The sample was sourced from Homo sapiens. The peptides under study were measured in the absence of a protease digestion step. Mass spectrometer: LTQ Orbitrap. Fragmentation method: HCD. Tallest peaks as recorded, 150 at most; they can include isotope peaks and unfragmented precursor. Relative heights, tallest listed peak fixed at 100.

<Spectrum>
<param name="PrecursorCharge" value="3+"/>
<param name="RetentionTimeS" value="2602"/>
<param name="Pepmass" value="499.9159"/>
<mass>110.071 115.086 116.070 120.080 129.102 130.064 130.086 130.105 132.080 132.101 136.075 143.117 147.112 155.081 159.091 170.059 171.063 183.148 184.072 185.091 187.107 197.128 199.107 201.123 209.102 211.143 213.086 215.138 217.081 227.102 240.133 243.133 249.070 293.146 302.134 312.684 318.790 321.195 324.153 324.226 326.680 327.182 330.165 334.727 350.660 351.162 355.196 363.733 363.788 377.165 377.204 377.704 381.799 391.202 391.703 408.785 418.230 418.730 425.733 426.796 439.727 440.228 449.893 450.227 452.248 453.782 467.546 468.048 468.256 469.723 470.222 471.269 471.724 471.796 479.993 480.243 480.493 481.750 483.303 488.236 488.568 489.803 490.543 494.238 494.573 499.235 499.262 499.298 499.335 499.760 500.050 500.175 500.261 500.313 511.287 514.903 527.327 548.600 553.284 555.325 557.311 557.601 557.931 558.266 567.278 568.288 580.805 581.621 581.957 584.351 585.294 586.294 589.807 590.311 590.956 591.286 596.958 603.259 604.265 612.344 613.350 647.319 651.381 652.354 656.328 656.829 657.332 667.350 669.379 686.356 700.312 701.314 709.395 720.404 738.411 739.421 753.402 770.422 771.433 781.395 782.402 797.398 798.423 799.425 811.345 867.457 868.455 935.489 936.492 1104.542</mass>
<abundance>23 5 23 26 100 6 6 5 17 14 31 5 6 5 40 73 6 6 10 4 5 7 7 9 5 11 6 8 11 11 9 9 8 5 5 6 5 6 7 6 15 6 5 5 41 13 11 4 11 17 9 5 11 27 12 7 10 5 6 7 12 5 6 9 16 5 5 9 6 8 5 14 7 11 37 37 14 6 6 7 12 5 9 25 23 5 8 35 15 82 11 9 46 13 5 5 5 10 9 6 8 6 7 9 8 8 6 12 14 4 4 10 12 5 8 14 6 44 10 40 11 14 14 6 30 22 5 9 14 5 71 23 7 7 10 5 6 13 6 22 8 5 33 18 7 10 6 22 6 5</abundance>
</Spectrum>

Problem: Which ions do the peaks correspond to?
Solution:
- 700.312: y_6
- 603.259: y_5
- 350.660: y_6 2+
- 159.091: immonium W
- 798.423: b_7
- 656.328: y_12 2+
- 391.202: b_7-NH3 2+
- 494.238: prec-NH3 3+
- 494.573: prec-NH3 3+ iso1
- 701.314: y_6 iso1
- 656.829: y_12 2+ iso1
- 781.395: b_7-NH3
- 799.425: b_7 iso1
- 377.165: y_3
- 452.248: int. PPEK
- 326.680: b_6-NH3 2+
- 647.319: y_12-H2O 2+
- 669.379: b_6
- 351.162: y_6 2+ iso1
- 391.703: b_7-NH3 2+ iso1
- 439.727: b_8-NH3 2+
- 355.196: int. PEK
- 604.265: y_5 iso1
- 553.284: b_5-NH3
- 782.402: b_7-NH3 iso1
- 249.070: y_2
- 567.278: int. PPEKD
- 324.153: int. EPP
- 811.345: y_7-H2O
- 652.354: b_6-NH3
- 327.182: b_6-NH3 2+ iso1
- 470.222: int. PEKD
- 302.134: y_5 2+
- 440.228: b_8-NH3 2+ iso1
- 657.332: y_12 2+ iso2
- 1104.542: b_10-NH3

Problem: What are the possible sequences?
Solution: WGARVVEPPEKDD (confident, 99%)

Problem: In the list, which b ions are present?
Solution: b6 and b7.

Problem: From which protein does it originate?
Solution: Proline-rich acidic protein 1 (PRAP1, Q96NZ9), residues 45 to 57.